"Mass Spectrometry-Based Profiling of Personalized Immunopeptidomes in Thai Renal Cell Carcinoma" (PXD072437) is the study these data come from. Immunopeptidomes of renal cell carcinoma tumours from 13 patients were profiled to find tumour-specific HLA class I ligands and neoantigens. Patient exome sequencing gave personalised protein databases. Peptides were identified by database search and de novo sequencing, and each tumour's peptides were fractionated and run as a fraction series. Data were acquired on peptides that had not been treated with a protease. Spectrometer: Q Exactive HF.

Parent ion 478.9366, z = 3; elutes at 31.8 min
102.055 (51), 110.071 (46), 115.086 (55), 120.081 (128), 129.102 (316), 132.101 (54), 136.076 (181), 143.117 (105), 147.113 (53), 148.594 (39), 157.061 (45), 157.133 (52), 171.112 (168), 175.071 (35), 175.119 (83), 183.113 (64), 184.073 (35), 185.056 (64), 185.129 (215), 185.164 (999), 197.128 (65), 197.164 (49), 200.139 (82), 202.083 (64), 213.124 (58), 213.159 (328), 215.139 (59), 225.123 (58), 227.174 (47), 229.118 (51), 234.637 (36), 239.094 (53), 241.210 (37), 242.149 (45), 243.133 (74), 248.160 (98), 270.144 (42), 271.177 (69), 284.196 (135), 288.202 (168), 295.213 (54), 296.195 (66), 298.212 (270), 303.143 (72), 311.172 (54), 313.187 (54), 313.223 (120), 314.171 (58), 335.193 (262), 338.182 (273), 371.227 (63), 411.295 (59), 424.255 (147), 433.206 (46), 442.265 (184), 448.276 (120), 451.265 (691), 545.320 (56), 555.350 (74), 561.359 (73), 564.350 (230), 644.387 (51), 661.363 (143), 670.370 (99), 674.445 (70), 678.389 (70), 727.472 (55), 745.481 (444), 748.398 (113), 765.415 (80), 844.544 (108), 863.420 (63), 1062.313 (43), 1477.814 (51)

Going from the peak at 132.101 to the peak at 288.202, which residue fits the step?
The residue matching the gap of 156.101 is arginine (R), residue mass 156.101.

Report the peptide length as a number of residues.
The peptide is 12 residues long.

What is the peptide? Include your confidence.
KALELDSNLYRI, confident, 99%

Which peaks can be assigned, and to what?
132.10: y1 +I; 288.20: y2 +R; 451.27: y3 +Y; 564.35: y4 +L; 678.39: y5 +N; 765.42: y6 +S; 200.14: b2 +KA; 313.22: b3 +L; 442.27: b4 +E; 555.35: b5 +L; 670.37: b6 +D; 271.18: y2-NH3; 661.36: y5-NH3; 748.40: y6-NH3; 863.42: y7-NH3; 183.11: b2-NH3; 295.21: b3-H2O; 296.20: b3-NH3; 424.26: b4-H2O; 213.12: b4-NH3^2; 314.17: internal ALE; 102.06: imm E; 136.08: imm Y

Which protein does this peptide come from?
Myosin-9 (MYH9, P35579), residues 745 to 756.

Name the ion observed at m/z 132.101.
m/z 132.101 is y1: the last residue (I), charge 1+.

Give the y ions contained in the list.
y1, y2, y3, y4, y5 and y6.